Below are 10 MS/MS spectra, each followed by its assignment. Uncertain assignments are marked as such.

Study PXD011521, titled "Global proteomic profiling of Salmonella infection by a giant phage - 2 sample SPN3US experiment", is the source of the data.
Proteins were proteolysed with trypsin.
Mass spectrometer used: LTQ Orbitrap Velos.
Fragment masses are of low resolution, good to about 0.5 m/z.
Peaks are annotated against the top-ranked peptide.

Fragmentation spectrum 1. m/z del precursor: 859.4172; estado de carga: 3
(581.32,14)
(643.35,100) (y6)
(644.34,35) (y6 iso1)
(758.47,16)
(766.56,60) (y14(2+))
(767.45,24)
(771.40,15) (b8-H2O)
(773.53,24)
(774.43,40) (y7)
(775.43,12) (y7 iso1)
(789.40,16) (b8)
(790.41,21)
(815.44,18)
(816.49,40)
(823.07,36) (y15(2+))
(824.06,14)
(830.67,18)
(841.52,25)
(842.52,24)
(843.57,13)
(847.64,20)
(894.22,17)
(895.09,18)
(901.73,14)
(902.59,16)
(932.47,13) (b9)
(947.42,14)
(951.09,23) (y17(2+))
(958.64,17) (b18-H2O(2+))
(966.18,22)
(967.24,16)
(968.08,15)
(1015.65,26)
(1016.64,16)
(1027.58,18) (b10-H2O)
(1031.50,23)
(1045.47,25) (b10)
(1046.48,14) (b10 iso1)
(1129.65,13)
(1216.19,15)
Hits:
1. TTDVTGTIE(me)LPEGVEM(ox)VMPGDNIK: very weak, 30%
2. TTDVTGTIE(me)LP(ox)EGVEMVMPGDNIK: very weak, 5%

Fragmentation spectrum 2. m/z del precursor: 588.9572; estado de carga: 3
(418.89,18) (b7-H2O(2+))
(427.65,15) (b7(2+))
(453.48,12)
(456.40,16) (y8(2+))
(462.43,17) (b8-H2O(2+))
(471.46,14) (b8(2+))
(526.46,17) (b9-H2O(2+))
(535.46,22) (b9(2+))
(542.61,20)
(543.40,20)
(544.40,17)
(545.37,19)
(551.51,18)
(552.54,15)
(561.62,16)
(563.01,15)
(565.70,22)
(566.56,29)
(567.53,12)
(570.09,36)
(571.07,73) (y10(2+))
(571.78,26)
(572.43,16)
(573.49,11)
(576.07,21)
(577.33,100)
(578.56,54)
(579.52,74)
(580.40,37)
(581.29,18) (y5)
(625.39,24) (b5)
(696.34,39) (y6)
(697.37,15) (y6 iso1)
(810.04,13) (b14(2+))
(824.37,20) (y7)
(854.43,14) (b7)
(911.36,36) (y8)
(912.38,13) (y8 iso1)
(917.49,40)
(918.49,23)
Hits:
1. (+26)-LKDLETQSQDGTFEK: very weak, 30%

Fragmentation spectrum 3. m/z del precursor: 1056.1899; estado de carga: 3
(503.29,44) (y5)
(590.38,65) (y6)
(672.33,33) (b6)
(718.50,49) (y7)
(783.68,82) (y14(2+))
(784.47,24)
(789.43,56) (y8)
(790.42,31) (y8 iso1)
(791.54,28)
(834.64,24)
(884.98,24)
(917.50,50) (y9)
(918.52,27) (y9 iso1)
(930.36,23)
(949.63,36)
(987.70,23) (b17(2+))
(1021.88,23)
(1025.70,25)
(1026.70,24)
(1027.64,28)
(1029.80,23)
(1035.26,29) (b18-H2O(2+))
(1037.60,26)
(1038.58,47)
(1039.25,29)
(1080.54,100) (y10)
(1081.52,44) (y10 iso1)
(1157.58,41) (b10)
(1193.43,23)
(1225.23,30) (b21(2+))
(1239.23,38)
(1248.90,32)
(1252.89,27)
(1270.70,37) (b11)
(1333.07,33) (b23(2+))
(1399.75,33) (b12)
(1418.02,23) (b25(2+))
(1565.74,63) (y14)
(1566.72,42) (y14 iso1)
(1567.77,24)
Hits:
1. (ac)-ELGSNEPFQLLETTPQFIYQAQSGLTGR: very weak, 30%

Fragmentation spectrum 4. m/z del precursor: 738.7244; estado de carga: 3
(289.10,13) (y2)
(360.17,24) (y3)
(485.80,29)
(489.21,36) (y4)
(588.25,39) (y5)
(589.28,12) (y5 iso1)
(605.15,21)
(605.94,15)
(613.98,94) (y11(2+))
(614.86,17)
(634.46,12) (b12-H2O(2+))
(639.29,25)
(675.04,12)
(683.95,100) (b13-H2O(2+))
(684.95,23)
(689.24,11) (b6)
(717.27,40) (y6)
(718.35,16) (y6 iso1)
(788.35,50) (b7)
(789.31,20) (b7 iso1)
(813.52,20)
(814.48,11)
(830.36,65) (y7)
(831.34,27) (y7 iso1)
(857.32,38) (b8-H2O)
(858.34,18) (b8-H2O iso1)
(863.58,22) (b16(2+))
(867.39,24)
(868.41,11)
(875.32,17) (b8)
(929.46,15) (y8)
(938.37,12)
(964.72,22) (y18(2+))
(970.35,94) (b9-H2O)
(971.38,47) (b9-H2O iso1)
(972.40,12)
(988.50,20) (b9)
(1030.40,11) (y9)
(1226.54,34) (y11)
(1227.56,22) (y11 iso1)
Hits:
1. (+26)-IFTEDGVSIPVTVIEVEANR: moderate, 75%

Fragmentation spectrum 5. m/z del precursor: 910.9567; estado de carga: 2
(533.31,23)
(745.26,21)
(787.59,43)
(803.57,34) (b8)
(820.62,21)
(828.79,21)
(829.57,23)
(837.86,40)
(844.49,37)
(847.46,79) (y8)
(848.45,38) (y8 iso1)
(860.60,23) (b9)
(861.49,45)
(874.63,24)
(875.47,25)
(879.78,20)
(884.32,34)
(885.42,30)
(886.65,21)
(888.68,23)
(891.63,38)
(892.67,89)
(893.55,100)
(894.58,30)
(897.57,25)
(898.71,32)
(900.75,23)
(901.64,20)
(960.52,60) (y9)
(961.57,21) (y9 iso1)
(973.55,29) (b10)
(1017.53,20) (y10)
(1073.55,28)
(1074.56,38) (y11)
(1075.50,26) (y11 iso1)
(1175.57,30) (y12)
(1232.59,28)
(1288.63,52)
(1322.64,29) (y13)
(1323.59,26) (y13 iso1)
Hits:
1. LDAVVFTGGIGENAAMVR picked at isotope +1: weak, 45%

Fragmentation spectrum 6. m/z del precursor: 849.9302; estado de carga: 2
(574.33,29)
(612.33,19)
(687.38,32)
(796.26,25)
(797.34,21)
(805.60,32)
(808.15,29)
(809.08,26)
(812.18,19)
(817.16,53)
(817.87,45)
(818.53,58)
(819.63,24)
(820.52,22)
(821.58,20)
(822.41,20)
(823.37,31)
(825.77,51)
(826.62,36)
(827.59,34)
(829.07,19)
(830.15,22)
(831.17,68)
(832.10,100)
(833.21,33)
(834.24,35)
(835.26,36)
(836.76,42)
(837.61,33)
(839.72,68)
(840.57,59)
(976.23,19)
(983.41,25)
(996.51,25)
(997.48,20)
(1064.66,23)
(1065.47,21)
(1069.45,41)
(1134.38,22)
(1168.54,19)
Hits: none found

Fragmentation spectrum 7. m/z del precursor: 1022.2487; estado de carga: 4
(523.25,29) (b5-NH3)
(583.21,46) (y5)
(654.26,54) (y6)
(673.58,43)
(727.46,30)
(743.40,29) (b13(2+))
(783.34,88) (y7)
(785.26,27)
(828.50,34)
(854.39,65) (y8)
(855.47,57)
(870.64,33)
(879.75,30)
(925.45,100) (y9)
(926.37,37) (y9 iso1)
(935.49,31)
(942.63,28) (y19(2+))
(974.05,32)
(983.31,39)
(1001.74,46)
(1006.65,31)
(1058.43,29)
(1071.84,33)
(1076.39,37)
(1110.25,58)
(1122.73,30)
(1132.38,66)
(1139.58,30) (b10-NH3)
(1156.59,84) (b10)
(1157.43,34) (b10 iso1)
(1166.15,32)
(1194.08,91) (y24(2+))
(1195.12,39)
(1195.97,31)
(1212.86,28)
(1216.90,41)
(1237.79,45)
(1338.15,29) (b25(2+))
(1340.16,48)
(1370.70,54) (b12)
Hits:
1. LEALLNFQQVTLDLTGLDM(ox)ASASLLDEATAAAEAMAM(diox)AK: very weak, 20%
2. LEALLNFQQVTLDLTGLDM(ox)ASASLLDEATAAAEAM(diox)AMAK: very weak, 15%

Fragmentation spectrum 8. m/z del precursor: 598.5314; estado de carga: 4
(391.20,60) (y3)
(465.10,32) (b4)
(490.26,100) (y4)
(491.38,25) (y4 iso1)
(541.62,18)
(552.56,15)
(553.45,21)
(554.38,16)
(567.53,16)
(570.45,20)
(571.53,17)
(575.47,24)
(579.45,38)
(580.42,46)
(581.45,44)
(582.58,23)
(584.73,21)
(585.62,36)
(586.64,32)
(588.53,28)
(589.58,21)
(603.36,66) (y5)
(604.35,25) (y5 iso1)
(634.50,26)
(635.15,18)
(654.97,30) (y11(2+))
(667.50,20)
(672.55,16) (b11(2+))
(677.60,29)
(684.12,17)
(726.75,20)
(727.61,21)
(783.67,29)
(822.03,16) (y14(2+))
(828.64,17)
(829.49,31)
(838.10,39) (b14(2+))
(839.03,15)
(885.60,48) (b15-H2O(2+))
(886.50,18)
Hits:
1. VAFM(ox)PWNGYNFEDSILVSER picked at isotope +1: moderate, 65%
2. VAFMPW(ox)NGYNFEDSILVSER picked at isotope +1: very weak, 15%
3. VAFMP(ox)WNGYNFEDSILVSER picked at isotope +1: very weak, 5%

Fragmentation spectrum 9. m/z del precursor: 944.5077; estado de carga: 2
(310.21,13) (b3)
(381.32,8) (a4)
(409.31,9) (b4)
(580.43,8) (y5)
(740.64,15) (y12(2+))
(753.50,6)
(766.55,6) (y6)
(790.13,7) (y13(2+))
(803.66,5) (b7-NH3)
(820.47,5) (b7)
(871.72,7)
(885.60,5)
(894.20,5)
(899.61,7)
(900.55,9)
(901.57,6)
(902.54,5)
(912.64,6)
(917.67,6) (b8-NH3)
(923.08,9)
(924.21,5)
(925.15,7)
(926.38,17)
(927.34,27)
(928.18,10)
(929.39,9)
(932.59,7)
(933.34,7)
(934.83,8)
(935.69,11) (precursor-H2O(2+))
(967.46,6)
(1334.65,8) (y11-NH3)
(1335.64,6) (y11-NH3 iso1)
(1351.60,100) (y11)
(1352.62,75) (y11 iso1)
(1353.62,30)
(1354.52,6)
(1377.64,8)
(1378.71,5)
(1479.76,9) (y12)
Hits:
1. (+26)-LGIVKPWNSTWFANTK: strong, 85%
Mods: an acetaldehyde adduct on the N-terminus
Calculated mass: 1887.0043 Da
Share of listed intensity explained: 57%
Bond coverage: 6 of 15
Order not fixed by the main ion series: L1-I3, P6-W7, N8-T10, F12-K16

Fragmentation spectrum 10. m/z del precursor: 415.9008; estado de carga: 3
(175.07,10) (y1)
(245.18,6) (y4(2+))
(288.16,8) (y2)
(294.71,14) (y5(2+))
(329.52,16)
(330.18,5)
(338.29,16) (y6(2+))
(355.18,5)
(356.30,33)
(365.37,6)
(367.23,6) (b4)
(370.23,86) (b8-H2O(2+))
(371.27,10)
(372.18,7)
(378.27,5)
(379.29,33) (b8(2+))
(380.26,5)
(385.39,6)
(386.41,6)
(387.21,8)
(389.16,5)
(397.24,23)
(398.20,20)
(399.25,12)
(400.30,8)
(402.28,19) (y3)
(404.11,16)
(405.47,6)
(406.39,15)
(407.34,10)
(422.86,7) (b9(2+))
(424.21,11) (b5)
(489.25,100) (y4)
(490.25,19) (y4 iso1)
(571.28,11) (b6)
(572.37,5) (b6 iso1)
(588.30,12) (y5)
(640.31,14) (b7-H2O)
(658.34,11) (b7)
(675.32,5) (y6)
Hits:
1. (+26)-AGLVGFSVSNLR: moderate, 75%